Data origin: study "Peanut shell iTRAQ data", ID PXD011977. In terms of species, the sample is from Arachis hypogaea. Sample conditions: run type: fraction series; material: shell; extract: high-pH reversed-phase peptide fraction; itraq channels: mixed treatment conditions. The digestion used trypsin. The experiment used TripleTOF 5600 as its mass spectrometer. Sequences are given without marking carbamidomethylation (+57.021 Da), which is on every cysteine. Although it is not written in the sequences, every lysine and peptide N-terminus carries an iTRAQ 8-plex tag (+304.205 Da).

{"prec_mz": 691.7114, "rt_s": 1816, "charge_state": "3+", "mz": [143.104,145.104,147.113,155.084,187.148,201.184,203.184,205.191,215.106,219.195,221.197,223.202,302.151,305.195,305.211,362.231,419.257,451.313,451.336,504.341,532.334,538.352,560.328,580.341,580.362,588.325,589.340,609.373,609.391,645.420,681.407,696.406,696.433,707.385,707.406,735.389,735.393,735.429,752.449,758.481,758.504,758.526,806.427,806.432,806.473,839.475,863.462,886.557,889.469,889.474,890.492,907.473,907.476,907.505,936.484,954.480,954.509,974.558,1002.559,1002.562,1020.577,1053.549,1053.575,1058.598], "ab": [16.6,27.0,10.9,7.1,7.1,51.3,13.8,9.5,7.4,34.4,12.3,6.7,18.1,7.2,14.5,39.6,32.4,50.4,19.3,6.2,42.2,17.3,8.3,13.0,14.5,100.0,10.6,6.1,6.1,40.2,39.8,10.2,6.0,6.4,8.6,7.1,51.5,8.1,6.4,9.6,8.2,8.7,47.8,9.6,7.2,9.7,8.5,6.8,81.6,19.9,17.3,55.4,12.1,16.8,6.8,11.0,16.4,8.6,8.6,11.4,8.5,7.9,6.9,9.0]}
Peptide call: GPEFATIVN[Deamidated]SATEK
Reliability: confident
Modifications: deamidation on N9; Chemical formula: C78[13C]14H149N21[15N]2O30; Calculated mass: 2072.1251 Da; Error: -6.1 ppm; Share of listed intensity explained: 36%; Bonds covered: 12 of 13; Neutral mass: 2072.112 Da; Residues the ladder does not order: P2-E3
Explained peaks: 588.325 is b3, 735.393 is b4, 451.313 is y1, 681.407 is y3, 362.231 is b1, 889.474 is b6-H2O, 954.509 is y6, 305.211 is cleaved tag, 580.362 is y2, 907.476 is b6, 839.475 is y5, 806.432 is b5, 707.406 is a4, 1002.559 is b7-H2O, 1020.577 is b7, 560.328 is a3, 735.429 is y4-NH3, 1053.575 is y7, 936.484 is y6-H2O, 752.449 is y4